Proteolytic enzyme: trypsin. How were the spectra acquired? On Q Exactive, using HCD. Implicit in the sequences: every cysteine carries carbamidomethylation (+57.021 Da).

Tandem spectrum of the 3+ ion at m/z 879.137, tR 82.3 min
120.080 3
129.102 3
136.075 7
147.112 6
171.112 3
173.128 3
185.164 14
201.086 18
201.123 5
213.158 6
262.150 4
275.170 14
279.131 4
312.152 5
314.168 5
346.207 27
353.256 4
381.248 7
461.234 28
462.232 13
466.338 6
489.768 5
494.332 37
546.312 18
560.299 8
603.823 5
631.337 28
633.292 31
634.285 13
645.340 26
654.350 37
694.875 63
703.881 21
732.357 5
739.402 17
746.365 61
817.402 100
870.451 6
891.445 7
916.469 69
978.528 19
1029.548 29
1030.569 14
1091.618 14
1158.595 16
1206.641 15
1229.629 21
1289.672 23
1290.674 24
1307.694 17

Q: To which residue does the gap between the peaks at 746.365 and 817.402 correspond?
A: The residue mass of alanine (A) is 71.037, which matches the gap of 71.037.

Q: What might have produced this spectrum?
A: LGPLINQNQLDTVAELVADAVDAGAK
Confidence: 0.99

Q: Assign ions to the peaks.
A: 817.402: y9 | 916.469: y10 | 746.365: y8 | 494.332: b5 | 1029.548: y11 | 631.337: y7 | 461.234: y5 | 346.207: y4 | 1290.674: b12-NH3 | 1289.672: b12-H2O | 1229.629: y13 | 978.528: b9 | 201.086: internal-AE | 1307.694: b12 | 1158.595: y12 | 1206.641: b11 | 275.170: y3 | 1091.618: b10 | 185.164: internal-LV-CO | 560.299: y6 | 381.248: b4 | 466.338: a5 | 213.158: internal-LV | 147.112: y1 | 314.168: internal-AEL | 201.123: y2-NH3 | 353.256: a4 | 171.112: b2 | 129.102: y1-H2O

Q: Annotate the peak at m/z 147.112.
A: For m/z 147.112, the assignment is y1: the last residue (K), charge 1+.

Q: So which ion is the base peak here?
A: The annotation at m/z 817.402 is y9, which stands for the last 9 residues (ADAVDAGAK), charge 1+.

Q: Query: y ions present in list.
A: y1, y3, y4, y5, y6, y7, y8, y9, y10, y11, y12 and y13.

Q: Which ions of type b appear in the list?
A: b2, b4, b5, b9, b10, b11 and b12.